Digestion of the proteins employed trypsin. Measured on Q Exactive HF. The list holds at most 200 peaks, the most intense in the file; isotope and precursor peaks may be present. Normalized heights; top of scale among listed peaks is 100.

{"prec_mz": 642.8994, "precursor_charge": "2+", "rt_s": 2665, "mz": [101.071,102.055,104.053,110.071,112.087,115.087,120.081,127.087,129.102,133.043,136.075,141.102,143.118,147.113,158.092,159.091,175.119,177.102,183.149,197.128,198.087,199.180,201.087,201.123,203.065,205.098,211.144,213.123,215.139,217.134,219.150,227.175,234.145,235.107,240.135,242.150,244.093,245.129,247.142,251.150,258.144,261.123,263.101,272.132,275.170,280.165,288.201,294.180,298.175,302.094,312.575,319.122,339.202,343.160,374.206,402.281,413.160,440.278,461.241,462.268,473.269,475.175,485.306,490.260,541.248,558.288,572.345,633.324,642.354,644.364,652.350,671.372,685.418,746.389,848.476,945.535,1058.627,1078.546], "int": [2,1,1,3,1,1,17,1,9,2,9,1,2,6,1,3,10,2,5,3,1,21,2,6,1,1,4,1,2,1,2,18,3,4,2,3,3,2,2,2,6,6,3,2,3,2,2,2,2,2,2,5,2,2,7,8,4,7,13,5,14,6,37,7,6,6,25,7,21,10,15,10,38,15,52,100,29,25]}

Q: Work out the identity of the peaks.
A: imm. Q (101.071) | y1-H2O (129.102) | imm. Y (136.075) | y1 (147.113) | int(LP-CO) (183.149) | a2 (199.180) | int(IS) (201.123) | int(LP) (211.144) | b2 (227.175) | int(IQ) (242.150) | y2-NH3 (258.144) | int(PY) (261.123) | y2 (275.170) | int(ISP-H2O) (280.165) | int(ISP) (298.175) | int(PIQ) (339.202) | int(LPY) (374.206) | int(PYIS) (461.241) | y8++ (473.269) | y4 (485.306) | int(PYISP) (558.288) | y5 (572.345) | int(PYISPI) (671.372) | y6 (685.418) | y7 (848.476) | y8 (945.535) | y9 (1058.627)

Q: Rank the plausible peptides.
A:
1. LILPYISPIQK, 99%

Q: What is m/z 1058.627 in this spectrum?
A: That's y9 at m/z 1058.627, in other words the last 9 residues (LPYISPIQK), charge 1+.